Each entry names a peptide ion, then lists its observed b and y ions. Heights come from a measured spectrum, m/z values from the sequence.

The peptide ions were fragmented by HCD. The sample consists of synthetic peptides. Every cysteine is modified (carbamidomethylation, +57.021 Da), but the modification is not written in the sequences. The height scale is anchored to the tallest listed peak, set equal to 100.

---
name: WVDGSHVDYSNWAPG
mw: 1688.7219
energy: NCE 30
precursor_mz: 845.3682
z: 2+
msms:
  173.09: 100  # y2
  244.13: 8  # y3
  616.77: 2  # y11^2
  630.77: 2  # b11^2
  682.29: 4  # b6
  723.81: 2  # b12^2
  781.36: 7  # b7
  896.39: 5  # b8
  1059.45: 5  # b9
  1146.49: 2  # b10
  1232.53: 3  # y11
  1260.53: 17  # b11
  1446.61: 6  # b12
  1517.64: 16  # b13

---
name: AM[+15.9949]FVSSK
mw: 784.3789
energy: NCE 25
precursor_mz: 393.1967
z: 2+
msms:
  147.11: 8  # y1
  219.08: 27  # b2
  234.14: 8  # y2
  321.18: 31  # y3
  357.68: 15  # y6^2
  366.15: 6  # b3
  420.25: 16  # y4
  465.22: 1  # b4
  567.31: 100  # y5
  714.35: 10  # y6

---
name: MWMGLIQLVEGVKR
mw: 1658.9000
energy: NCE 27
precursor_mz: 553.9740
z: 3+
msms:
  175.12: 3  # y1
  303.21: 2  # y2
  318.13: 34  # b2
  344.21: 1  # y6^2
  449.17: 2  # b3
  459.30: 6  # y4
  464.78: 4  # y8^2
  521.32: 10  # y9^2
  577.87: 5  # y10^2
  588.35: 10  # y5
  606.38: 42  # y11^2
  619.27: 2  # b5
  671.90: 100  # y12^2
  687.41: 10  # y6
  764.94: 27  # y13^2
  800.50: 9  # y7
  860.42: 2  # b7
  928.56: 9  # y8
  1041.64: 2  # y9
  1211.75: 1  # y11

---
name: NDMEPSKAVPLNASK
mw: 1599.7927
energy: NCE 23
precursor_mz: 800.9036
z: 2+
msms:
  147.11: 5  # y1
  230.08: 16  # b2
  234.14: 18  # y2
  305.18: 4  # y3
  361.12: 28  # b3
  419.22: 9  # y4
  490.16: 52  # b4
  556.33: 40  # y11^2
  620.85: 13  # y12^2
  629.36: 86  # y6
  684.33: 12  # b13^2
  686.37: 100  # y13^2
  727.85: 4  # b14^2
  728.43: 10  # y7
  743.88: 4  # y14^2
  799.47: 21  # y8
  873.38: 9  # b8
  972.45: 71  # b9
  1111.65: 77  # y11
  1240.69: 9  # y12
  1367.66: 11  # b13
  1454.69: 4  # b14

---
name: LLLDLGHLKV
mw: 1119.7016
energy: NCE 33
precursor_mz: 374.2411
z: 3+
msms:
  118.09: 13  # y1
  227.18: 45  # b2
  246.18: 37  # y2
  248.67: 7  # y4^2
  277.18: 8  # y5^2
  333.72: 13  # y6^2
  359.27: 21  # y3
  391.23: 11  # y7^2
  447.77: 6  # y8^2
  455.29: 2  # b4
  496.32: 27  # y4
  553.35: 54  # y5
  568.37: 4  # b5
  666.43: 56  # y6
  781.46: 100  # y7
  894.54: 19  # y8

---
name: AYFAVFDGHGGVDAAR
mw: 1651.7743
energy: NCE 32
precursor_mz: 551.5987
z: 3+
msms:
  175.12: 10  # y1
  235.11: 53  # b2
  246.16: 3  # y2
  317.19: 30  # y3
  382.18: 24  # b3
  391.70: 26  # y8^2
  420.21: 26  # y9^2
  432.22: 7  # y4
  453.21: 7  # b4
  477.72: 35  # y10^2
  531.29: 3  # y5
  533.24: 1  # b10^2
  551.26: 100  # y11^2
  552.28: 6  # b5
  588.31: 18  # y6
  600.79: 70  # y12^2
  636.31: 66  # y13^2
  645.33: 71  # y7
  709.84: 54  # y14^2
  782.39: 14  # y8
  791.38: 2  # y15^2
  839.41: 29  # y9
  954.44: 26  # y10
  1101.51: 22  # y11
  1200.58: 4  # y12

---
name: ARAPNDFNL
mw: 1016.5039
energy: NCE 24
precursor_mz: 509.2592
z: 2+
msms:
  132.10: 24  # y1
  228.15: 8  # b2
  246.14: 41  # y2
  299.18: 8  # b3
  313.16: 14  # b6^2
  386.69: 25  # b7^2
  393.21: 5  # y3
  396.24: 1  # b4
  443.71: 39  # b8^2
  510.28: 16  # b5
  625.31: 76  # b6
  719.34: 3  # y6
  772.37: 100  # b7
  790.37: 6  # y7
  886.42: 63  # b8

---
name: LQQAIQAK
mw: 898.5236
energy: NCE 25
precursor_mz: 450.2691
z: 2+
msms:
  147.11: 27  # y1
  218.15: 12  # y2
  242.15: 74  # b2
  346.21: 15  # y3
  370.21: 7  # b3
  393.73: 8  # y7^2
  441.25: 17  # b4
  459.29: 11  # y4
  530.33: 31  # y5
  658.39: 100  # y6

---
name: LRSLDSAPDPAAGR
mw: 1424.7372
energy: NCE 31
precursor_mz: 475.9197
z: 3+
msms:
  175.12: 2  # y1
  232.14: 1  # y2
  236.14: 32  # y5^2
  303.18: 6  # y3
  336.69: 2  # b6^2
  342.18: 20  # y7^2
  374.21: 10  # y4
  470.31: 2  # b4
  471.27: 100  # y5
  585.34: 14  # b5
  586.29: 10  # y6
  672.37: 21  # b6
  683.35: 20  # y7
  743.40: 38  # b7
  955.48: 6  # b9

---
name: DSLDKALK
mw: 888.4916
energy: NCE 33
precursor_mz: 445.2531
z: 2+
msms:
  147.11: 100  # y1
  203.07: 19  # b2
  260.20: 17  # y2
  331.23: 21  # y3
  344.22: 8  # y6^2
  387.74: 33  # y7^2
  431.18: 6  # b4
  459.33: 18  # y4
  574.36: 67  # y5
  630.31: 17  # b6
  687.44: 33  # y6
  743.39: 6  # b7
  774.47: 11  # y7

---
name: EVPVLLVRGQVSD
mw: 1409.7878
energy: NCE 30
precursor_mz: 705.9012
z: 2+
msms:
  134.04: 3  # y1
  221.08: 32  # y2
  229.12: 19  # b2
  320.15: 9  # y3
  326.17: 6  # b3
  425.24: 3  # b4
  482.30: 13  # b9^2
  493.79: 3  # y9^2
  505.23: 4  # y5
  538.32: 6  # b5
  591.85: 78  # y11^2
  651.41: 3  # b6
  661.33: 23  # y6
  760.39: 50  # y7
  873.48: 64  # y8
  906.58: 5  # b8
  963.60: 7  # b9
  986.56: 100  # y9
  1085.63: 17  # y10
  1091.66: 7  # b10
  1182.68: 57  # y11
  1190.73: 5  # b11

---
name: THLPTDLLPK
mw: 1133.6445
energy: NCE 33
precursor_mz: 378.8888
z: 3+
msms:
  147.11: 30  # y1
  239.11: 54  # b2
  244.17: 100  # y2
  352.20: 77  # b3
  357.25: 19  # y3
  470.33: 5  # y4
  550.30: 2  # b5
  585.36: 5  # y5
  665.33: 9  # b6
  686.41: 1  # y6
  778.41: 3  # b7